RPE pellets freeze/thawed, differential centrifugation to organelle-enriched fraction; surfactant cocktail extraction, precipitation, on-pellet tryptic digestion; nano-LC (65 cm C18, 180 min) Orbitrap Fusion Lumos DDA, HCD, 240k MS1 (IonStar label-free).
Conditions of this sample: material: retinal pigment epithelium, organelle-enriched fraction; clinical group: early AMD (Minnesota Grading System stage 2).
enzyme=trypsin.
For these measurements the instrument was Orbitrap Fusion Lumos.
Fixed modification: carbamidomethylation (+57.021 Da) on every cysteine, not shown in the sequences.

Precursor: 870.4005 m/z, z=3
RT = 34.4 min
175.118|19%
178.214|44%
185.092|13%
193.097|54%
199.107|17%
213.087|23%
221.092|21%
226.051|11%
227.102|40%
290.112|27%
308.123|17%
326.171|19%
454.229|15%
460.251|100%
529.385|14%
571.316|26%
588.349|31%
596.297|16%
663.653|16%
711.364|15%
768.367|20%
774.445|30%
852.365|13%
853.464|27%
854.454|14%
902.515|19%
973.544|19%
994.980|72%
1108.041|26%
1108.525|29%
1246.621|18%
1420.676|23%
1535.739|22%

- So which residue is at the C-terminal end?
  That is arginine (R).

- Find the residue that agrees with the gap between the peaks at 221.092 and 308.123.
  With a residue mass of 87.032, serine (S) matches the gap of 87.031.

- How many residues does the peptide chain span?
  25 residues long.

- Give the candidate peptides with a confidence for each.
  GYSSPEPDIQDSSGSEAQSVKPSTR (prob. 99%)

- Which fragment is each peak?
  y(1) (175.118), internal SP (185.092), a(2) (193.097), internal PE-CO (199.107), internal PD (213.087), b(2) (221.092), internal PE (227.102), b(3)-H2O (290.112), b(3) (308.123), internal PDI (326.171), internal PDIQ (454.229), y(4) (460.251), y(5)-NH3 (571.316), y(5) (588.349), y(15)^2 (768.367), y(7) (774.445), y(8) (902.515), y(9) (973.544), y(19)^2 (994.980), y(21)^2 (1108.041), y(12) (1246.621), y(14) (1420.676), y(15) (1535.739)